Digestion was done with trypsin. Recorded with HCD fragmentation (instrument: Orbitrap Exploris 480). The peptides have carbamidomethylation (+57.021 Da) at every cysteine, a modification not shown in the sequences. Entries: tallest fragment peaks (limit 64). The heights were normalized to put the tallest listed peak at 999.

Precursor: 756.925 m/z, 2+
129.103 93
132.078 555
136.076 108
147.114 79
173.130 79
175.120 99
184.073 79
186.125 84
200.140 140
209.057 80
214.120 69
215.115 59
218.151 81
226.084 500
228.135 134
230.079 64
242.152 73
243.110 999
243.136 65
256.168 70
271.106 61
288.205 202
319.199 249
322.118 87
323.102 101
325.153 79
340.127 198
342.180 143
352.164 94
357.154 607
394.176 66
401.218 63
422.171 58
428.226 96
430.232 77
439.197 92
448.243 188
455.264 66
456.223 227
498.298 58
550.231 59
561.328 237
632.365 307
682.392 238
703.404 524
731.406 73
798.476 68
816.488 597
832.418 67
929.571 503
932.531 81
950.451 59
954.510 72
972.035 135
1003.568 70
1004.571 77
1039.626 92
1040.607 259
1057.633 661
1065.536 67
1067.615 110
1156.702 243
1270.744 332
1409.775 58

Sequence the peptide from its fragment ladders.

Precursor at m/z 756.925 and 2+, hence neutral mass 1511.835 Da.

Beginning at water plus a proton (19.018), read the y ions from the C-terminus:
y1 147.114: +128.096 = K
y2 218.151: +71.037 = A
y3 319.199: +101.048 = T
y4 448.243: +129.044 = E
y5 561.328: +113.085 = L/I
y6 632.365: +71.037 = A
y7 703.404: +71.039 = A
y8 816.488: +113.084 = L/I
y9 929.571: +113.083 = L/I
y10 1057.633: +128.062 = Q
y11 1156.702: +99.069 = V
y12 1270.744: +114.042 = N
Gap between the last y ion and the whole peptide (MH+): 242.10 = a gap, perhaps N + Q

In the b series, reading runs from the N-terminus and begins at a proton (1.007):
b2 243.110: +242.103 = a gap, perhaps N + Q
b3 357.154: +114.044 = N
b4 456.223: +99.069 = V

Partial sequence: <242.103>NVQLLAALETAK. Leu and Ile weigh the same, so both are written L.

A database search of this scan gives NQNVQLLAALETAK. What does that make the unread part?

NQ accounts for the 242.103 gap (calc. 242.102).
The peptide's calculated mass is 1511.831 Da.

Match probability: 99%
Peak identities:
- 147.114: y1
- 218.151: y2
- 319.199: y3
- 448.243: y4
- 561.328: y5
- 632.365: y6
- 703.404: y7
- 816.488: y8
- 929.571: y9
- 1057.633: y10
- 1156.702: y11
- 1270.744: y12
- 243.110: b2
- 357.154: b3
- 456.223: b4
- 129.103: y1-H2O
- 200.140: y2-H2O
- 430.232: y4-H2O
- 798.476: y8-H2O
- 1039.626: y10-H2O
- 1040.607: y10-NH3
- 226.084: b2-NH3
- 340.127: b3-NH3
- 439.197: b4-NH3
- 215.115: a2
- 428.226: a4
- 186.125: internal NV-CO
- 214.120: internal NV
- 228.135: internal VQ
- 242.152: internal QL
- 243.136: internal LE
- 256.168: internal LAA
- 342.180: internal QNV
- 455.264: internal NVQL